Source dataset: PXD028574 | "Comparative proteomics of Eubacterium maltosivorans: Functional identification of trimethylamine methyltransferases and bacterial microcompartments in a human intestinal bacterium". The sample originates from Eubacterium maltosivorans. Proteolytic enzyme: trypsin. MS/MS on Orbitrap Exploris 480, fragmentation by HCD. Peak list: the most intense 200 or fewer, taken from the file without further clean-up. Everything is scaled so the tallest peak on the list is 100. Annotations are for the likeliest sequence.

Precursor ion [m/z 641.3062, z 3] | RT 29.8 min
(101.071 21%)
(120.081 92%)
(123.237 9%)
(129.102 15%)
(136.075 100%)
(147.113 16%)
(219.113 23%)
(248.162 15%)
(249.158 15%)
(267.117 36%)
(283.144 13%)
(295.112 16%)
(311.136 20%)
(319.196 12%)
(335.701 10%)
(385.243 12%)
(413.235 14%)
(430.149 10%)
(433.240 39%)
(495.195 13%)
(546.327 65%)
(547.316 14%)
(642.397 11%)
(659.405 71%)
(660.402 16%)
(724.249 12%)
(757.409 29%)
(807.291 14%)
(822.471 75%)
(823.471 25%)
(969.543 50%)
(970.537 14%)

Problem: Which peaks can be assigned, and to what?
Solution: 147.11 (y1 +K); 248.16 (y2 +T); 319.20 (y3 +A); 433.24 (y4 +N); 546.33 (y5 +I); 659.41 (y6 +I); 822.47 (y7 +Y); 969.54 (y8 +F); 295.11 (b2 +YM); 495.20 (b4 +AE); 724.25 (b6 +ND); 129.10 (y1-H2O); 807.29 (b7-H2O); 267.12 (a2); 283.14 (internal FY-CO); 311.14 (internal FY); 101.07 (Q immonium); 120.08 (F immonium); 136.08 (Y immonium); 660.40 (y6 M+1); 823.47 (y7 M+1)

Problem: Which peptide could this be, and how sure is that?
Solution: YMAENDTQFYIINATK (confidence 0.99)

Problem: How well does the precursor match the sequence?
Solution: Calc. m/z 641.3049, error +2.1 ppm.

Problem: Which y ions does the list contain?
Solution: y1, y2, y3, y4, y5, y6, y7 and y8.

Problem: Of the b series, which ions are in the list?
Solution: b2, b4 and b6.

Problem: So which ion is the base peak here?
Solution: It is Y immonium at m/z 136.075: the immonium ion of tyrosine.